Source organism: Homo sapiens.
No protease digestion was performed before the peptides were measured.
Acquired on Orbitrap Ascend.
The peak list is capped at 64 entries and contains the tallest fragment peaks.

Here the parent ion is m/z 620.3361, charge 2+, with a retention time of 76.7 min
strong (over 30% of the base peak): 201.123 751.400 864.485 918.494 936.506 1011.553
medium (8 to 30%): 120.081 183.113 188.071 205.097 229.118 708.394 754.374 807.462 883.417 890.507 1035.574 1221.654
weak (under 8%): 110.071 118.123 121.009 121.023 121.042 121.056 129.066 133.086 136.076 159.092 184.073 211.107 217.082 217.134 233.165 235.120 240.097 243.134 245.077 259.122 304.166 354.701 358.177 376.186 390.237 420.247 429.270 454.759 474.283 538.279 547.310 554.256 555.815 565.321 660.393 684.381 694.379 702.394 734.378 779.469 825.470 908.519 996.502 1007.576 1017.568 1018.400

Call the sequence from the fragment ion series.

The precursor has m/z 620.3361 and charge 2+, which gives a neutral mass of 1238.658 Da.

Here is the y series, read from the C-terminus and starting from water plus a proton (19.018):
y1 205.097: +186.079 = W
y2 304.166: +99.069 = V
y4 538.279: +234.113 = a gap, perhaps A + Y, or F + S, or H + P
y5 694.379: +156.100 = R
y6 751.400: +57.021 = G
y7 864.485: +113.085 = L/I
y8 1011.553: +147.068 = F
MH+ exceeds the last y ion by 228.11, corresponding to a gap, perhaps D + L/I, or E + V, or M + P

From the N-terminus, the b series, with one proton (1.007) as its origin:
b2 229.118: +228.111 = a gap, perhaps D + L/I, or E + V, or M + P
b3 376.186: +147.068 = F
b(n) 702.394: +326.208 = a stretch of undetermined residues
b(n) 936.506: +234.112 = a gap, perhaps A + Y, or F + S, or H + P
b(n) 1035.574: +99.068 = V
Taking water and the last b ion from MH+ leaves 186.08 = W

From these steps alone: [228.111 Da]FLGR[234.112 Da]VW. Each L may be isoleucine.

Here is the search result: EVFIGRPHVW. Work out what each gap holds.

- EV: calculated 228.111, observed 228.111
- PH: calculated 234.112, observed 234.112
Peptide mass: 1238.656 Da (calculated).

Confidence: high, 99%
Matched peaks:
| m/z | ion |
|---|---|
| 110.071 | imm. H |
| 120.081 | imm. F |
| 159.092 | imm. W |
| 201.123 | a2 |
| 205.097 | y1 |
| 211.107 | b2-H2O |
| 229.118 | b2 |
| 235.120 | int PH |
| 304.166 | y2 |
| 358.177 | b3-H2O |
| 376.186 | b3 |
| 474.283 | int FIGR |
| 538.279 | y4 |
| 555.815 | y9 2+ |
| 684.381 | b6-H2O |
| 694.379 | y5 |
| 702.394 | b6 |
| 734.378 | y6-NH3 |
| 751.400 | y6 |
| 864.485 | y7 |
| 918.494 | b8-H2O |
| 936.506 | b8 |
| 1007.576 | a9 |
| 1011.553 | y8 |
| 1017.568 | b9-H2O |
| 1035.574 | b9 |
Probable second peptide in the scan: DELESIERSY, 2+, precursor 620.79. Ions: b2 245.077, y4 554.256, y6 754.374, y7 883.417, y8 996.502